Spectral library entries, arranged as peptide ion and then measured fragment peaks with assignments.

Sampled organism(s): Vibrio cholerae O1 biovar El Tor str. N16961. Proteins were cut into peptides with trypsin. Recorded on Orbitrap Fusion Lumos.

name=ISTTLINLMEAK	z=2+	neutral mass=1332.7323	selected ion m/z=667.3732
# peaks
120.081:16
129.103:18 [y1-H2O]
130.087:12 [y1-NH3]
136.076:11
145.098:17
147.113:19 [y1]
173.092:14
173.129:29 [a2]
183.113:13 [b2-H2O]
185.092:16 [internal-TT-H2O]
187.108:10
187.145:10 [internal-TL-CO]
199.108:10
199.181:9 [internal-LI-CO]
200.103:19
200.138:10 [y2-H2O]
201.124:31 [b2]
203.103:10 [internal-TT]
212.103:46
215.139:19 [internal-TL]
218.150:26 [y2]
227.103:11
227.176:8 [internal-LI]
228.135:14 [internal-IN]
234.146:10
243.134:8
254.114:10
272.125:17
280.166:10
284.161:19 [b3-H2O]
298.176:15
325.188:18
329.183:14 [y3-H2O]
330.168:11 [y3-NH3]
341.221:15 [internal-LIN]
347.193:16 [y3]
363.166:8
367.198:14
385.209:29 [b4-H2O]
403.220:12 [b4]
478.240:23
480.283:9
484.240:16
488.219:8 [internal-NLME]
502.252:19
531.248:25
549.305:8
591.319:20 [y5]
592.314:15
597.325:15
615.338:15
690.399:11
705.361:70 [y6]
707.319:8
818.449:100 [y7]
835.395:14
858.497:12
931.530:57 [y8]
964.435:13
971.582:8
1032.577:42 [y9]
1061.491:68
1133.628:39 [y10]
1220.659:42 [y11]
Match confidence: 99%

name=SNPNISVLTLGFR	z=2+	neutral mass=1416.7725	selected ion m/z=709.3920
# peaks
102.055:15
110.070:9
120.081:41 [F immonium]
129.103:48
136.076:63
143.118:12
147.113:17
159.075:9
159.112:9
169.097:17
171.112:9
175.119:20 [y1]
183.148:9
187.108:16
197.128:12
199.070:10
201.124:18
202.082:13 [b2]
212.103:50
215.139:16
217.081:16
228.134:11
229.117:13
230.114:28
234.146:14
242.149:11
262.086:63
276.172:18
282.182:22
298.141:28
299.138:14 [b3]
305.182:15
316.152:11
325.187:22 [internal-PNI]
327.132:19
391.128:100
396.152:10 [b4-NH3]
418.266:11
476.217:20
482.310:16
489.307:12
504.212:38
505.285:12
560.341:19
581.375:9
593.343:19 [y5]
608.858:10 [y11(2+)]
659.409:10
665.333:9
668.341:10
699.824:11
706.424:40 [y6]
744.445:13
805.496:25 [y7]
874.502:20
879.454:9
892.526:96 [y8]
954.581:44
988.547:17
989.534:11
1005.615:30 [y9]
1102.615:9 [y10-NH3]
1119.654:25 [y10]
1216.707:25 [y11]
Match confidence: 99%

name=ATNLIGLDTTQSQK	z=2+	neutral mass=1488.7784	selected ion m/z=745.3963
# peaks
129.103:10 [y1-H2O]
130.086:2 [y1-NH3]
136.076:3
145.097:2 [a2]
147.113:4 [y1]
155.082:6 [b2-H2O]
173.092:4 [b2]
175.120:3
198.087:3 [internal-TN-H2O]
200.140:11 [internal-NL-CO]
212.103:2
216.098:12 [internal-TN]
219.149:3
226.082:3
228.135:8 [internal-NL]
247.144:5
258.146:2 [y2-NH3]
259.141:3 [a3]
269.125:25 [b3-H2O]
275.173:2 [y2]
287.135:44 [b3]
313.150:3
329.183:6 [internal-TNL]
337.187:2
341.218:4 [internal-NLI]
354.210:3
355.197:5
362.204:12 [y3]
372.225:23 [a4]
382.209:5 [b4-H2O]
387.189:2 [internal-GLDT]
397.243:2
400.220:32 [b4]
468.282:9
470.224:2
471.294:5
472.254:2 [y4-H2O]
473.238:3 [y4-NH3]
485.310:3 [a5]
490.263:6 [y4]
495.292:2 [b5-H2O]
496.286:3
513.304:3 [b5]
525.303:2
553.302:2 [b6-NH3]
591.310:8 [y5]
685.321:3
692.359:14 [y6]
703.326:3
789.388:2
790.373:3
807.384:19 [y7]
920.469:12 [y8]
959.481:7 [y9-H2O]
960.472:6 [y9-NH3]
977.490:100 [y9]
999.569:3
1000.571:6
1072.564:3 [y10-H2O]
1073.555:3 [y10-NH3]
1090.574:41 [y10]
1104.537:5
1105.525:2
1203.648:6 [y11]
Match confidence: 99%

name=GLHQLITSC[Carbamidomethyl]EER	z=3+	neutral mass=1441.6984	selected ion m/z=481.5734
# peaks
101.071:5 [Q immonium]
110.071:8 [H immonium]
120.081:30
129.102:19
143.118:38 [a2]
147.113:7
157.097:31
159.077:5
171.113:11 [b2]
173.129:13
175.119:18 [y1]
185.092:22
201.123:9
215.139:5
217.134:11
219.149:15
245.128:15
252.650:5
261.163:11
266.125:6
286.140:8
304.162:12 [y2]
308.171:7 [b3]
309.194:6
314.150:6
317.706:18
332.160:28
345.226:5
403.236:6
431.231:10
432.257:16
433.204:12 [y3]
436.231:18 [b4]
438.751:37
447.255:6
448.260:7
473.264:5
504.293:6
520.292:6
521.316:5 [a5]
533.304:100
544.322:5
549.315:31 [b5]
561.346:6
562.346:7
593.235:26 [y4]
609.299:11
632.372:73
646.343:5
650.365:6
661.360:5
662.395:9 [b6]
674.428:5
675.429:6
680.266:37 [y5]
708.367:11
745.291:5
759.440:5
760.432:8
779.441:91
781.314:52 [y6]
789.453:15
790.457:39
1102.543:4
Match confidence: 99%

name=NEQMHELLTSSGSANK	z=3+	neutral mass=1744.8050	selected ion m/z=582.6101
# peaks
101.071:27 [Q immonium]
102.055:18 [E immonium]
110.072:25 [H immonium]
129.102:72 [y1-H2O]
130.087:20 [y1-NH3]
136.076:30
147.113:38 [y1]
161.092:11 [internal-TS-CO]
171.076:12 [internal-TS-H2O]
175.119:33
181.060:13
185.164:24
189.087:12 [internal-TS]
197.129:12 [internal-LT-H2O]
201.124:26
202.082:11
215.140:17 [internal-LT]
216.098:32 [a2]
218.150:46
226.082:16 [b2-H2O]
226.118:23
228.134:12
229.119:13
230.077:22
244.093:22 [b2]
244.129:14 [y2-NH3]
261.155:32 [y2]
299.099:21
332.194:17 [y3]
338.183:12
372.152:14 [b3]
385.149:16 [b6(2+)]
398.156:12
427.697:26
467.251:39
476.248:50 [y5]
563.278:69 [y6]
565.295:12
632.299:14 [y7-H2O]
637.326:12
640.256:12 [b5]
650.311:94 [y7]
665.230:12
721.335:21
733.357:12 [y8-H2O]
746.366:11
750.428:38
751.359:100 [y8]
752.377:29
769.293:54 [b6]
778.319:15
821.388:11
823.448:58
849.489:19
853.477:20
864.445:30 [y9]
865.360:17 [b7-NH3]
882.378:81 [b7]
936.518:43
945.496:45
951.485:14
977.524:16 [y10]
995.459:23 [b8]
1106.571:15 [y11]
Match confidence: 99%

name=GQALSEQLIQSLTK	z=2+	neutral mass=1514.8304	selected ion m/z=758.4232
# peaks
101.071:5 [Q immonium]
120.081:8
129.066:9
129.103:10 [y1-H2O]
130.086:5 [y1-NH3]
136.076:7
141.066:5
147.113:12 [y1]
157.134:11 [internal-AL-CO]
169.061:27 [b2-NH3]
173.129:5 [internal-LS-CO]
175.120:7
182.081:6
185.128:10 [internal-AL]
186.087:85 [b2]
199.071:5 [internal-SE-H2O]
201.123:7 [internal-LS]
215.139:7 [internal-LT]
217.082:7 [internal-SE]
240.099:9 [b3-NH3]
242.150:7 [internal-QL]
243.133:9
248.161:17 [y2]
254.151:5
256.167:6
257.125:100 [b3]
325.187:11
342.214:8 [a4]
344.154:5
345.141:9 [internal-SEQ]
353.184:8 [b4-NH3]
361.245:7 [y3]
370.209:7 [b4]
400.166:5
412.219:6
436.222:4
440.213:6 [b5-NH3]
448.277:29 [y4]
458.227:13 [internal-LSEQ]
558.329:7 [y5-H2O]
559.315:10 [y5-NH3]
571.310:11
576.336:32 [y5]
642.353:5
689.420:38 [y6]
740.474:11
802.506:24 [y7]
830.493:6
912.564:5
913.535:12 [y8-NH3]
930.562:26 [y8]
943.406:5
970.536:6
971.523:5
1025.518:5
1059.603:27 [y9]
1069.597:5
1070.593:5
1128.632:9 [y10-H2O]
1129.615:8 [y10-NH3]
1146.637:92 [y10]
1199.636:6
1259.722:29 [y11]
1330.758:25 [y12]
Match confidence: 99%